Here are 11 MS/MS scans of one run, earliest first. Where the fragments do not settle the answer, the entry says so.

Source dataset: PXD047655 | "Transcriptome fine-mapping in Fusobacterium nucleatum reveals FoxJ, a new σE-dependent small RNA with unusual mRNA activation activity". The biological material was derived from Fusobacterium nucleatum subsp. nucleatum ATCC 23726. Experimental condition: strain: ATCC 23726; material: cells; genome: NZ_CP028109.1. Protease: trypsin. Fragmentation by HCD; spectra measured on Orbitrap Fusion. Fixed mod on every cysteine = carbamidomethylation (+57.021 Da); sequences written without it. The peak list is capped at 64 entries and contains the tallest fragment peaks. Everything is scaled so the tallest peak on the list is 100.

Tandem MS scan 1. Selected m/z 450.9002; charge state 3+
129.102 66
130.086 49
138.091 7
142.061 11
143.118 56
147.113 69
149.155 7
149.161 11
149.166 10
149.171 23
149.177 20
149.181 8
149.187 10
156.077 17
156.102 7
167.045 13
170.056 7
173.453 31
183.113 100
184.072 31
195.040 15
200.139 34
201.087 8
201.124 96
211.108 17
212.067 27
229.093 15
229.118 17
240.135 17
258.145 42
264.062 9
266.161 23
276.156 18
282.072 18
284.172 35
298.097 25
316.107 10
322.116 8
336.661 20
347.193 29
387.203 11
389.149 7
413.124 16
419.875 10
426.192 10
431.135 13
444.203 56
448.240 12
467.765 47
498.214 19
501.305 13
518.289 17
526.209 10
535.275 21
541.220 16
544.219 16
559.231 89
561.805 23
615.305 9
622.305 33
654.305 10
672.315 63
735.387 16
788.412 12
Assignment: NNSTGK[Methyl]ISSTAEK
ID confidence: 0.90
Molecular formula: C54H95N17O23
Backbone bonds with an ion: 10 of 12
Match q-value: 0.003
Taxon: Fusobacterium nucleatum
Residues whose order the peaks leave open: G5-K6
Matched peaks:
129.102 66 y1-H2O
130.086 49 y1-NH3
138.091 7 unknown
142.061 11 unknown
143.118 56 unknown
147.113 69 y1
149.155 7 unknown
149.161 11 unknown
149.166 10 unknown
149.171 23 unknown
149.177 20 unknown
149.181 8 unknown
149.187 10 unknown
156.077 17 unknown
156.102 7 unknown
167.045 13 unknown
170.056 7 unknown
173.453 31 unknown
183.113 100 unknown
184.072 31 unknown
195.040 15 unknown
200.139 34 unknown
201.087 8 unknown
201.124 96 unknown
211.108 17 unknown
212.067 27 b2-NH3
229.093 15 b2
229.118 17 unknown
240.135 17 unknown
258.145 42 y2-H2O
264.062 9 unknown
266.161 23 unknown
276.156 18 y2
282.072 18 unknown
284.172 35 unknown
298.097 25 unknown
316.107 10 unknown
322.116 8 unknown
336.661 20 unknown
347.193 29 y3
387.203 11 unknown
389.149 7 unknown
413.124 16 unknown
419.875 10 unknown
426.192 10 unknown
431.135 13 unknown
444.203 56 unknown
448.240 12 y4
467.765 47 y9++
498.214 19 unknown
501.305 13 unknown
518.289 17 y10++
526.209 10 unknown
535.275 21 y5
541.220 16 unknown
544.219 16 unknown
559.231 89 unknown
561.805 23 y11++
615.305 9 unknown
622.305 33 y6
654.305 10 unknown
672.315 63 unknown
735.387 16 y7
788.412 12 unknown

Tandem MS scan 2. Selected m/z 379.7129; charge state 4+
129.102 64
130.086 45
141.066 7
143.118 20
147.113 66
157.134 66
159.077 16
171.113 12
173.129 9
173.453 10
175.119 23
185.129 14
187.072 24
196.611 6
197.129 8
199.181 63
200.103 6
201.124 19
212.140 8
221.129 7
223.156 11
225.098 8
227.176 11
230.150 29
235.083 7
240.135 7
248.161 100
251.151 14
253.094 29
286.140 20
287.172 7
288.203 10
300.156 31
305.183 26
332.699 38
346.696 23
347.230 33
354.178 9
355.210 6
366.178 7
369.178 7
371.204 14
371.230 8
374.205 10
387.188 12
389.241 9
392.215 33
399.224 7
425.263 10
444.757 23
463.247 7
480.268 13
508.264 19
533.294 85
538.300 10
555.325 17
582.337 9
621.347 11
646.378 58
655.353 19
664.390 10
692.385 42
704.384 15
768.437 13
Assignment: AINNK[Methyl]HITFASGTK
ID confidence: 0.85
Could also be: something else (confidence 0.15)
Molecular formula: C67H110N20O20
Backbone bonds with an ion: 8 of 13
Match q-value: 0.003
Taxon: Fusobacterium nucleatum
Residues whose order the peaks leave open: A1-I2, N3-K5, I7-F9
Matched peaks:
129.102 64 y1-H2O
130.086 45 y1-NH3
141.066 7 unknown
143.118 20 unknown
147.113 66 y1
157.134 66 a2
159.077 16 unknown
171.113 12 unknown
173.129 9 unknown
173.453 10 unknown
175.119 23 unknown
185.129 14 b2
187.072 24 unknown
196.611 6 y4++
197.129 8 unknown
199.181 63 unknown
200.103 6 unknown
201.124 19 unknown
212.140 8 unknown
221.129 7 unknown
223.156 11 unknown
225.098 8 unknown
227.176 11 unknown
230.150 29 y2-H2O
235.083 7 unknown
240.135 7 unknown
248.161 100 y2
251.151 14 unknown
253.094 29 unknown
286.140 20 unknown
287.172 7 y3-H2O
288.203 10 unknown
300.156 31 unknown
305.183 26 y3
332.699 38 unknown
346.696 23 b6++
347.230 33 unknown
354.178 9 unknown
355.210 6 unknown
366.178 7 unknown
369.178 7 unknown
371.204 14 int NNK[Methyl]
371.230 8 unknown
374.205 10 y4-H2O
387.188 12 unknown
389.241 9 unknown
392.215 33 y4
399.224 7 unknown
425.263 10 unknown
444.757 23 b8-H2O++
463.247 7 y5
480.268 13 unknown
508.264 19 int NNK[Methyl]H
533.294 85 unknown
538.300 10 b5-NH3
555.325 17 b5
582.337 9 unknown
621.347 11 unknown
646.378 58 unknown
655.353 19 unknown
664.390 10 a6
692.385 42 b6
704.384 15 unknown
768.437 13 unknown

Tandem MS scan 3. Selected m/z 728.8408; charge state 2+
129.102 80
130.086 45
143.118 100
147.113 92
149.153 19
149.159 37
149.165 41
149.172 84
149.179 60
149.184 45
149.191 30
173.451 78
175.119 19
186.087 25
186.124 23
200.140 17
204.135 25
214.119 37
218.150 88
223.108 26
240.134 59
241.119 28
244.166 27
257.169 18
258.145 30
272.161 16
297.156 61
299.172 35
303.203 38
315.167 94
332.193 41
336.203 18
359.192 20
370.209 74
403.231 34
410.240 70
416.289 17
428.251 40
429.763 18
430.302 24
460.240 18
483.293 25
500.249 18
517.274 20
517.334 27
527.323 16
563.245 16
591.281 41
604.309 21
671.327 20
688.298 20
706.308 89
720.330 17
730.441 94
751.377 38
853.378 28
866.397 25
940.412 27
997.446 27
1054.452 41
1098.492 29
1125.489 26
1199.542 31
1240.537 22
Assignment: not identified

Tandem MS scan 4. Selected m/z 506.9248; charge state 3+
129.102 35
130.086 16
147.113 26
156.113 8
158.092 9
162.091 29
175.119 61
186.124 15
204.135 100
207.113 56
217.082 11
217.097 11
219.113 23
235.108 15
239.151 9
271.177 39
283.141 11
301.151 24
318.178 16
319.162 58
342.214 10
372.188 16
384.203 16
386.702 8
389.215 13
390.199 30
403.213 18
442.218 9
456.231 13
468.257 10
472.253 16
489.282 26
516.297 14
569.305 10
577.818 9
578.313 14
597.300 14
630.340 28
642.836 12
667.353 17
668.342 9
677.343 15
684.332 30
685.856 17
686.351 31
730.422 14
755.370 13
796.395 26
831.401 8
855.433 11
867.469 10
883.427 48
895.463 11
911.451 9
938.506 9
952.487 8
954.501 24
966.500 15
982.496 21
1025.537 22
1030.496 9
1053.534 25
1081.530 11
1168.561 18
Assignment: FSEVRPDAQVAN[Deamidated]GK
ID confidence: 0.98
Molecular formula: C65H103N19O23
Backbone bonds with an ion: 9 of 13
Taxon: Fusobacterium nucleatum
Residues whose order the peaks leave open: V4-D7, A8-Q9
Matched peaks:
129.102 35 y1-H2O
130.086 16 y1-NH3
147.113 26 y1
156.113 8 unknown
158.092 9 unknown
162.091 29 unknown
175.119 61 unknown
186.124 15 y2-H2O
204.135 100 y2
207.113 56 a2
217.082 11 unknown
217.097 11 b2-H2O
219.113 23 unknown
235.108 15 b2
239.151 9 unknown
271.177 39 unknown
283.141 11 unknown
301.151 24 y3-H2O
318.178 16 unknown
319.162 58 y3
342.214 10 unknown
372.188 16 y4-H2O
384.203 16 unknown
386.702 8 unknown
389.215 13 unknown
390.199 30 y4
403.213 18 unknown
442.218 9 unknown
456.231 13 unknown
468.257 10 int VRPD
472.253 16 int SEVR
489.282 26 unknown
516.297 14 unknown
569.305 10 y11-H2O++
577.818 9 unknown
578.313 14 y11++
597.300 14 unknown
630.340 28 unknown
642.836 12 y12++
667.353 17 unknown
668.342 9 unknown
677.343 15 y13-H2O++
684.332 30 unknown
685.856 17 unknown
686.351 31 y13++
730.422 14 unknown
755.370 13 unknown
796.395 26 unknown
831.401 8 b7
855.433 11 unknown
867.469 10 unknown
883.427 48 unknown
895.463 11 unknown
911.451 9 unknown
938.506 9 unknown
952.487 8 unknown
954.501 24 unknown
966.500 15 unknown
982.496 21 unknown
1025.537 22 unknown
1030.496 9 b9
1053.534 25 unknown
1081.530 11 unknown
1168.561 18 unknown

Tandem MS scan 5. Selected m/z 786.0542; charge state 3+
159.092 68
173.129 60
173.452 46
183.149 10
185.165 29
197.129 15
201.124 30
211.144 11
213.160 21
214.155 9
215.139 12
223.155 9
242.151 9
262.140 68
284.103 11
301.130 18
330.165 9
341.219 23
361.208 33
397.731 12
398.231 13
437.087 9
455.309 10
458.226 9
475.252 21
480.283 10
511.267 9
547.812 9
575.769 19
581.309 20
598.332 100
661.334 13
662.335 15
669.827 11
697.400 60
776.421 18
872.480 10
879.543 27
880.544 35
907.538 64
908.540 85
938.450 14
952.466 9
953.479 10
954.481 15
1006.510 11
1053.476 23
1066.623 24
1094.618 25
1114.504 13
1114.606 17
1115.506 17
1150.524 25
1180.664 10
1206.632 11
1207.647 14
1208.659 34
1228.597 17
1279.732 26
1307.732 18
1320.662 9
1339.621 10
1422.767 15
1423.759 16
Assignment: SLEYGVHHLGLPN[Deamidated]GEEFSLEK
ID confidence: 0.60
Could also be: something else (confidence 0.40)
Matched peaks:
159.092 68 unknown
173.129 60 a2
173.452 46 unknown
183.149 10 unknown
185.165 29 unknown
197.129 15 unknown
201.124 30 b2
211.144 11 unknown
213.160 21 unknown
214.155 9 unknown
215.139 12 unknown
223.155 9 unknown
242.151 9 unknown
262.140 68 unknown
284.103 11 unknown
301.130 18 unknown
330.165 9 b3
341.219 23 unknown
361.208 33 unknown
397.731 12 unknown
398.231 13 unknown
437.087 9 unknown
455.309 10 unknown
458.226 9 unknown
475.252 21 unknown
480.283 10 unknown
511.267 9 unknown
547.812 9 unknown
575.769 19 y10++
581.309 20 unknown
598.332 100 unknown
661.334 13 unknown
662.335 15 unknown
669.827 11 unknown
697.400 60 unknown
776.421 18 unknown
872.480 10 unknown
879.543 27 unknown
880.544 35 unknown
907.538 64 unknown
908.540 85 unknown
938.450 14 y8
952.466 9 unknown
953.479 10 unknown
954.481 15 unknown
1006.510 11 unknown
1053.476 23 y9
1066.623 24 unknown
1094.618 25 unknown
1114.504 13 unknown
1114.606 17 unknown
1115.506 17 unknown
1150.524 25 y10
1180.664 10 unknown
1206.632 11 b11
1207.647 14 unknown
1208.659 34 unknown
1228.597 17 unknown
1279.732 26 unknown
1307.732 18 unknown
1320.662 9 unknown
1339.621 10 unknown
1422.767 15 unknown
1423.759 16 unknown

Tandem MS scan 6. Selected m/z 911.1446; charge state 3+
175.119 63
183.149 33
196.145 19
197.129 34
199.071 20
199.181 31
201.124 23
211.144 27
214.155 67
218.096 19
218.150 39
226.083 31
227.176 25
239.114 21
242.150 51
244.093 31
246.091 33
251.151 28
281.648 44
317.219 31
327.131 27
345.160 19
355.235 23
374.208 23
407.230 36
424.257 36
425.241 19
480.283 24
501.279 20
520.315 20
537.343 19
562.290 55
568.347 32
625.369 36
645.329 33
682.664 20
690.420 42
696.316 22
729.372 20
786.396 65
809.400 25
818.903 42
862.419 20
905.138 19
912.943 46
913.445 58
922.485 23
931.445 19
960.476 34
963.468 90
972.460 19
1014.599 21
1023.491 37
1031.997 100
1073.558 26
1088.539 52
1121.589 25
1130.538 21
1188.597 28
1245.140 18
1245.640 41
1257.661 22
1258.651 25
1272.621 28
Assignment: QILSLLHTTSPSYPLMASLDCARR isolated at M+1
ID confidence: 0.90
Molecular formula: C118H196N34O36S2
Backbone bonds with an ion: 11 of 23
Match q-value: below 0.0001
Taxon: Fusobacterium nucleatum
Residues whose order the peaks leave open: Q1-I2, S4-L5, P11-Y13, P14-D20, C21-R23
Matched peaks:
175.119 63 y1
183.149 33 int PL-CO
196.145 19 unknown
197.129 34 unknown
199.071 20 unknown
199.181 31 int IL-CO
201.124 23 int LS
211.144 27 int PL
214.155 67 a2
218.096 19 unknown
218.150 39 unknown
226.083 31 unknown
227.176 25 int IL
239.114 21 int HT
242.150 51 b2
244.093 31 unknown
246.091 33 unknown
251.151 28 int LH
281.648 44 y4++
317.219 31 unknown
327.131 27 unknown
345.160 19 unknown
355.235 23 b3
374.208 23 int YPL
407.230 36 unknown
424.257 36 b4-H2O
425.241 19 b4-NH3
480.283 24 unknown
501.279 20 unknown
520.315 20 unknown
537.343 19 b5-H2O
562.290 55 y4
568.347 32 unknown
625.369 36 unknown
645.329 33 y11++
682.664 20 unknown
690.420 42 unknown
696.316 22 unknown
729.372 20 unknown
786.396 65 unknown
809.400 25 unknown
818.903 42 y14++
862.419 20 y15++
905.138 19 p-NH3+++
912.943 46 y16++
913.445 58 y16++ isotope
922.485 23 unknown
931.445 19 y8-NH3
960.476 34 unknown
963.468 90 y17++
972.460 19 unknown
1014.599 21 unknown
1023.491 37 y18-NH3++
1031.997 100 y18++
1073.558 26 unknown
1088.539 52 y19++
1121.589 25 unknown
1130.538 21 unknown
1188.597 28 y21++
1245.140 18 y22++
1245.640 41 y22++ isotope
1257.661 22 unknown
1258.651 25 unknown
1272.621 28 y11-NH3

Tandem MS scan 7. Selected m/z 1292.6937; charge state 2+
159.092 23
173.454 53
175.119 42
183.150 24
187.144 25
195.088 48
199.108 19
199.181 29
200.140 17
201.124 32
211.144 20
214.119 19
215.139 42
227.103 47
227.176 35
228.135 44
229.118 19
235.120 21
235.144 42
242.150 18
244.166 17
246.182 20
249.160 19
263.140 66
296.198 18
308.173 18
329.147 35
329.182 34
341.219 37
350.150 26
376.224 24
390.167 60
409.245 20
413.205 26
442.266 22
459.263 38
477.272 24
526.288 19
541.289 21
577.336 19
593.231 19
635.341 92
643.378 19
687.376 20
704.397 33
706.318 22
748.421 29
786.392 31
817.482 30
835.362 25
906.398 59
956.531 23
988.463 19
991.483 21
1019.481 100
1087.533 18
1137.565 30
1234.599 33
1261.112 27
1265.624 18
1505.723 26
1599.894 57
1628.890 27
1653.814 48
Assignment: VYITLNIIPHNDELEALPEYVK isolated at M+1
ID confidence: 0.90
Molecular formula: C120H187N27O36
Backbone bonds with an ion: 10 of 21
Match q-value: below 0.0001
Taxon: Fusobacterium nucleatum
Residues whose order the peaks leave open: V1-Y2, L5-N6, P9-A16, P18-E19, V21-K22
Matched peaks:
159.092 23 unknown
173.454 53 unknown
175.119 42 unknown
183.150 24 unknown
187.144 25 unknown
195.088 48 unknown
199.108 19 unknown
199.181 29 unknown
200.140 17 unknown
201.124 32 unknown
211.144 20 unknown
214.119 19 unknown
215.139 42 unknown
227.103 47 unknown
227.176 35 unknown
228.135 44 unknown
229.118 19 unknown
235.120 21 unknown
235.144 42 a2
242.150 18 unknown
244.166 17 unknown
246.182 20 y2
249.160 19 unknown
263.140 66 b2
296.198 18 unknown
308.173 18 unknown
329.147 35 unknown
329.182 34 int TLN
341.219 37 int LNI
350.150 26 unknown
376.224 24 b3
390.167 60 int PEY
409.245 20 y3
413.205 26 unknown
442.266 22 int ITLN
459.263 38 b4-H2O
477.272 24 b4
526.288 19 unknown
541.289 21 unknown
577.336 19 unknown
593.231 19 int PHNDE
635.341 92 y5
643.378 19 unknown
687.376 20 b6-NH3
704.397 33 b6
706.318 22 int PHNDEL
748.421 29 y6
786.392 31 unknown
817.482 30 b7
835.362 25 unknown
906.398 59 unknown
956.531 23 unknown
988.463 19 unknown
991.483 21 unknown
1019.481 100 unknown
1087.533 18 unknown
1137.565 30 unknown
1234.599 33 unknown
1261.112 27 unknown
1265.624 18 unknown
1505.723 26 unknown
1599.894 57 unknown
1628.890 27 unknown
1653.814 48 y14

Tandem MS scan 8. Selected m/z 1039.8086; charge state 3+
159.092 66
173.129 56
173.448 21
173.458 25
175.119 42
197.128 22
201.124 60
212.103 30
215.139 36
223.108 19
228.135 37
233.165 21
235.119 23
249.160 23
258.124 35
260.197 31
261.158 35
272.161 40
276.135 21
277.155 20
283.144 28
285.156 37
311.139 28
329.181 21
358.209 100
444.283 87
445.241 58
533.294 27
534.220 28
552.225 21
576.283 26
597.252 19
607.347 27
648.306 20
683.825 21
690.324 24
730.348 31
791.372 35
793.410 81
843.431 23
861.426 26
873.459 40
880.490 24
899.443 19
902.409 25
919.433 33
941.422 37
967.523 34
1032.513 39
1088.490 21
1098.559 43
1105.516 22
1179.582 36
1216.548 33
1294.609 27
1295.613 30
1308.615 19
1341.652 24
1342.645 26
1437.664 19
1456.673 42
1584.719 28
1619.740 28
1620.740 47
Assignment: GEMPHFLEFQLNSYEDFLQTNMSPNK isolated at M+1
ID confidence: 0.70
Could also be: GEMPHFLEFQLN[Deamidated]SYEDFLQTNMSPNK (confidence 0.25)
Taxon: Fusobacterium nucleatum
Matched peaks for the first candidate:
159.092 66 unknown
173.129 56 unknown
173.448 21 unknown
173.458 25 unknown
175.119 42 unknown
197.128 22 unknown
201.124 60 unknown
212.103 30 unknown
215.139 36 unknown
223.108 19 unknown
228.135 37 unknown
233.165 21 unknown
235.119 23 unknown
249.160 23 unknown
258.124 35 unknown
260.197 31 unknown
261.158 35 y2
272.161 40 unknown
276.135 21 unknown
277.155 20 unknown
283.144 28 unknown
285.156 37 unknown
311.139 28 unknown
329.181 21 unknown
358.209 100 y3
444.283 87 unknown
445.241 58 y4
533.294 27 unknown
534.220 28 b5-H2O
552.225 21 b5
576.283 26 y5
597.252 19 unknown
607.347 27 unknown
648.306 20 unknown
683.825 21 unknown
690.324 24 y6
730.348 31 unknown
791.372 35 y7
793.410 81 unknown
843.431 23 unknown
861.426 26 unknown
873.459 40 unknown
880.490 24 unknown
899.443 19 unknown
902.409 25 y8-NH3
919.433 33 y8
941.422 37 b8
967.523 34 unknown
1032.513 39 y9
1088.490 21 b9
1098.559 43 unknown
1105.516 22 unknown
1179.582 36 y10
1216.548 33 b10
1294.609 27 y11
1295.613 30 y11 isotope
1308.615 19 unknown
1341.652 24 unknown
1342.645 26 unknown
1437.664 19 unknown
1456.673 42 y24-H2O++
1584.719 28 unknown
1619.740 28 unknown
1620.740 47 unknown

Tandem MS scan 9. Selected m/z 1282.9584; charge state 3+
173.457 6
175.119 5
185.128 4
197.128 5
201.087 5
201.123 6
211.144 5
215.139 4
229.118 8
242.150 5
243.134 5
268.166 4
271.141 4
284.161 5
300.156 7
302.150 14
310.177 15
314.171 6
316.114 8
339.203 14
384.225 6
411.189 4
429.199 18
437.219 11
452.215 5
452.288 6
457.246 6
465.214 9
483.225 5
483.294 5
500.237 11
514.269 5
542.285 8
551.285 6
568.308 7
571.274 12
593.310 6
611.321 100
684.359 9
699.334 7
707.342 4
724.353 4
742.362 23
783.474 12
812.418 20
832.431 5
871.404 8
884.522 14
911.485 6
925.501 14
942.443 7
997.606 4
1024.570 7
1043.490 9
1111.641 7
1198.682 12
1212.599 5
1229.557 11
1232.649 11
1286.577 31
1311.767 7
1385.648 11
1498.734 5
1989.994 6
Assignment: LDAEIAAQLVSGVTEGCLQSYAALVGGETAEMPGFYK isolated at M+1
ID confidence: 0.95
Could also be: LDAEIAAQLVSGVTEGCLQ[Deamidated]SYAALVGGETAEMPGFYK (confidence 0.05)
Molecular formula: C169H265N41O57S2
Backbone bonds with an ion: 20 of 36
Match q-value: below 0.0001
Taxon: Fusobacterium nucleatum
Residues whose order the peaks leave open: L1-D2, S11-A23, G27-E28, Y36-K37
Matched peaks for the first candidate:
173.457 6 unknown
175.119 5 unknown
185.128 4 int IA
197.128 5 unknown
201.087 5 int AE
201.123 6 a2
211.144 5 unknown
215.139 4 int EI-CO
229.118 8 b2
242.150 5 int QL
243.134 5 int EI
268.166 4 unknown
271.141 4 int AAQ
284.161 5 unknown
300.156 7 b3
302.150 14 int PGF
310.177 15 y2
314.171 6 int AEI
316.114 8 int DAE
339.203 14 unknown
384.225 6 int IAAQ
411.189 4 b4-H2O
429.199 18 b4
437.219 11 unknown
452.215 5 unknown
452.288 6 unknown
457.246 6 y3
465.214 9 int PGFY
483.225 5 unknown
483.294 5 unknown
500.237 11 unknown
514.269 5 y4
542.285 8 b5
551.285 6 unknown
568.308 7 unknown
571.274 12 unknown
593.310 6 unknown
611.321 100 y5
684.359 9 b7
699.334 7 unknown
707.342 4 unknown
724.353 4 unknown
742.362 23 y6
783.474 12 unknown
812.418 20 b8
832.431 5 unknown
871.404 8 y7
884.522 14 unknown
911.485 6 unknown
925.501 14 b9
942.443 7 y8
997.606 4 unknown
1024.570 7 b10
1043.490 9 y9
1111.641 7 unknown
1198.682 12 unknown
1212.599 5 unknown
1229.557 11 y11
1232.649 11 unknown
1286.577 31 y12
1311.767 7 unknown
1385.648 11 y13
1498.734 5 y14
1989.994 6 unknown

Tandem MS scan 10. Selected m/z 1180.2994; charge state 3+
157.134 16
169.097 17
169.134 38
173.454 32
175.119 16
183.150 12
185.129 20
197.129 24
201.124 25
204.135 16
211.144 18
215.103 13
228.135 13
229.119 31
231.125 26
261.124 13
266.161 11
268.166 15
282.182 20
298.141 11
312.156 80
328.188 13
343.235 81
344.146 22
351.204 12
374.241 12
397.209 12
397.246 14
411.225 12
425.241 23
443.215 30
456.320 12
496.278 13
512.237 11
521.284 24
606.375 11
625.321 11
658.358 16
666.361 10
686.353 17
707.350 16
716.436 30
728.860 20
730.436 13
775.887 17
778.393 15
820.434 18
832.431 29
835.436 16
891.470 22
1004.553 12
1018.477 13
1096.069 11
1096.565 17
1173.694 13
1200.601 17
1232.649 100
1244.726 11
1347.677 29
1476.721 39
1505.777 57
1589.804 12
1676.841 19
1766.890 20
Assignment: KHNLLLEDYSQDVIMLMLHASSLGLPYLPVK isolated at M+1
ID confidence: 0.90
Molecular formula: C162H261N39O45S2
Backbone bonds with an ion: 9 of 30
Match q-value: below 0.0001
Taxon: Fusobacterium nucleatum
Residues whose order the peaks leave open: K1-H2, N3-L5, L6-D12, I14-H19, S21-L25, P26-Y27, P29-K31
Matched peaks:
157.134 16 unknown
169.097 17 unknown
169.134 38 unknown
173.454 32 unknown
175.119 16 unknown
183.150 12 unknown
185.129 20 unknown
197.129 24 unknown
201.124 25 unknown
204.135 16 unknown
211.144 18 unknown
215.103 13 unknown
228.135 13 unknown
229.119 31 unknown
231.125 26 unknown
261.124 13 unknown
266.161 11 b2
268.166 15 unknown
282.182 20 unknown
298.141 11 unknown
312.156 80 unknown
328.188 13 unknown
343.235 81 y3
344.146 22 unknown
351.204 12 unknown
374.241 12 unknown
397.209 12 unknown
397.246 14 unknown
411.225 12 unknown
425.241 23 unknown
443.215 30 unknown
456.320 12 y4
496.278 13 unknown
512.237 11 unknown
521.284 24 unknown
606.375 11 b5
625.321 11 unknown
658.358 16 unknown
666.361 10 unknown
686.353 17 unknown
707.350 16 unknown
716.436 30 y6
728.860 20 b12++
730.436 13 unknown
775.887 17 unknown
778.393 15 b13++
820.434 18 unknown
832.431 29 unknown
835.436 16 unknown
891.470 22 unknown
1004.553 12 unknown
1018.477 13 unknown
1096.069 11 unknown
1096.565 17 unknown
1173.694 13 y11
1200.601 17 unknown
1232.649 100 unknown
1244.726 11 y12
1347.677 29 unknown
1476.721 39 unknown
1505.777 57 unknown
1589.804 12 unknown
1676.841 19 unknown
1766.890 20 unknown

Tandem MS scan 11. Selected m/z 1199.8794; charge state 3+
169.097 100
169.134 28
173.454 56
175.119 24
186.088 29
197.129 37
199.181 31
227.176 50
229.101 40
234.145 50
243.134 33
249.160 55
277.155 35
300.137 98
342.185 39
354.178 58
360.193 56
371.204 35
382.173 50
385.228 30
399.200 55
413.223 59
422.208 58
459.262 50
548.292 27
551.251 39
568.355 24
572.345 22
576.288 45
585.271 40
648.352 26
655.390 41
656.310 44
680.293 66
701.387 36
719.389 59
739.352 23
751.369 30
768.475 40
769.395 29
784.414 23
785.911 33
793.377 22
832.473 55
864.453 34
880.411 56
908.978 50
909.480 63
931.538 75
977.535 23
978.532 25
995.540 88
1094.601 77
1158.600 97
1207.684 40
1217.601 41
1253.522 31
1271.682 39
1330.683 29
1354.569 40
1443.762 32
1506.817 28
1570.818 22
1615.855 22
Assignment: GGANVPVYVLEYLLGMYCNQTDEESIEEGMSK isolated at M+2
ID confidence: 0.40
Could also be: GGANVPVYVLEYLLGMYCN[Deamidated]QTDEESIEEGMSK isolated at M+1 (confidence 0.40); GGANVPVYVLEYLLGMYCNQ[Deamidated]TDEESIEEGMSK isolated at M+1 (confidence 0.10)
Taxon: Fusobacterium nucleatum
Matched peaks for the first candidate:
169.097 100 unknown
169.134 28 unknown
173.454 56 unknown
175.119 24 unknown
186.088 29 b3
197.129 37 unknown
199.181 31 unknown
227.176 50 unknown
229.101 40 unknown
234.145 50 y2
243.134 33 unknown
249.160 55 unknown
277.155 35 unknown
300.137 98 unknown
342.185 39 unknown
354.178 58 unknown
360.193 56 unknown
371.204 35 a5
382.173 50 b5-NH3
385.228 30 unknown
399.200 55 b5
413.223 59 unknown
422.208 58 y4
459.262 50 unknown
548.292 27 unknown
551.251 39 y5
568.355 24 unknown
572.345 22 unknown
576.288 45 unknown
585.271 40 unknown
648.352 26 unknown
655.390 41 unknown
656.310 44 unknown
680.293 66 y6
701.387 36 unknown
719.389 59 unknown
739.352 23 unknown
751.369 30 unknown
768.475 40 unknown
769.395 29 unknown
784.414 23 unknown
785.911 33 unknown
793.377 22 y7
832.473 55 unknown
864.453 34 unknown
880.411 56 y8
908.978 50 unknown
909.480 63 unknown
931.538 75 unknown
977.535 23 unknown
978.532 25 unknown
995.540 88 unknown
1094.601 77 unknown
1158.600 97 unknown
1207.684 40 unknown
1217.601 41 unknown
1253.522 31 y11
1271.682 39 unknown
1330.683 29 unknown
1354.569 40 y12
1443.762 32 unknown
1506.817 28 unknown
1570.818 22 unknown
1615.855 22 unknown